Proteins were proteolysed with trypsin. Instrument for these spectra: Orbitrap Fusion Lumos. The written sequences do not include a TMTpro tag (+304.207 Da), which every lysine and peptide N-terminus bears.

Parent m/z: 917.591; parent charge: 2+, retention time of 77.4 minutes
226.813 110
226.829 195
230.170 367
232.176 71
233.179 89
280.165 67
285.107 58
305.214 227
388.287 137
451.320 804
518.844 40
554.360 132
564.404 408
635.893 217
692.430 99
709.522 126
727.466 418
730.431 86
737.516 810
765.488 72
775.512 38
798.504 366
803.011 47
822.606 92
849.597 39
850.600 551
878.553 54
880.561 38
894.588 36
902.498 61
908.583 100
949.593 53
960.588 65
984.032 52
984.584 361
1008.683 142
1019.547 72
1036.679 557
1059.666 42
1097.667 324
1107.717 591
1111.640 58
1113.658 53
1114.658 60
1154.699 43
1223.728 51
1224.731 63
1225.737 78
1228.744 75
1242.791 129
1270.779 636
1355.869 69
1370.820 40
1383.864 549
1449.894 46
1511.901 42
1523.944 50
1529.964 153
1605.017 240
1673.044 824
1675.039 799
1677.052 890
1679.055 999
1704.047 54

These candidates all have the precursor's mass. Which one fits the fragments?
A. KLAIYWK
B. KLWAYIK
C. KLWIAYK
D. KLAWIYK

KLWAYIK, labeled B.

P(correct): 0.99
Assignments:
mz,ion
737.516,b1
451.320,y1
1270.779,b5
1107.717,b4
1036.679,b3
850.600,b2
1383.864,b6
727.466,y3
564.404,y2
798.504,y4
984.584,y5
1097.667,y6
305.214,tag ion
635.893,b5^2
1008.683,a3
554.360,b4^2
1242.791,a5
709.522,a1
908.583,parent-H2O^2
692.430,b6^2
822.606,a2
1355.869,a6